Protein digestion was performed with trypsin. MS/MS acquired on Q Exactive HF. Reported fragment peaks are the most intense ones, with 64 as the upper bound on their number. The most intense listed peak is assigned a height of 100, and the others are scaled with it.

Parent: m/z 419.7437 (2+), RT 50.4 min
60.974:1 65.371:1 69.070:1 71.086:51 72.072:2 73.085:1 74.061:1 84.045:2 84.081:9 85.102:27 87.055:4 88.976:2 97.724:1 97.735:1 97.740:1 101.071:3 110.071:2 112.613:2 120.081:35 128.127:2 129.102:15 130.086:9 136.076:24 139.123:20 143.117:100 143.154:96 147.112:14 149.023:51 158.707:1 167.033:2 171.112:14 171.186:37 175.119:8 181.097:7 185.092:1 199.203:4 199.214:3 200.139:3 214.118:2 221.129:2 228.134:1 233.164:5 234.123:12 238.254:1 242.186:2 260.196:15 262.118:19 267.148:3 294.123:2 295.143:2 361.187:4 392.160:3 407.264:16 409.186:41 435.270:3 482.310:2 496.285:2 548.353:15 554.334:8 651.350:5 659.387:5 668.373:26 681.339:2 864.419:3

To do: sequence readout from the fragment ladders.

The precursor has m/z 419.7437 and charge 2+, which gives a neutral mass of 837.473 Da.

The y-ion series, read from the C-terminus, with a start of 19.018 (water plus a proton):
y1 147.112: +128.094 = K
y2 260.196: +113.084 = L/I
y3 407.264: +147.068 = F
y4 554.334: +147.070 = F
y5 668.373: +114.039 = N
Beyond the last y ion, up to the whole peptide (MH+): 170.11 = a gap consistent with A + V, or G + L/I

Partial sequence: [170.11]NFFLK. Each L may be isoleucine.

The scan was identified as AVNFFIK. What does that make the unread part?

The gap of 170.11 is AV, calculated 170.106.
The whole peptide comes to 837.475 Da, against 837.473 measured.

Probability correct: 99%
Identified fragments:
ion	m/z
y1	147.11
y2	260.20
y3	407.26
y4	554.33
y5	668.37
b2	171.11
y1-18	129.10
y1-17	130.09
y2-18	242.19
y5-17	651.35
a2	143.12
internal VNF	361.19
internal NFF	409.19
imm. K-17	84.08
imm. N	87.06
imm. F	120.08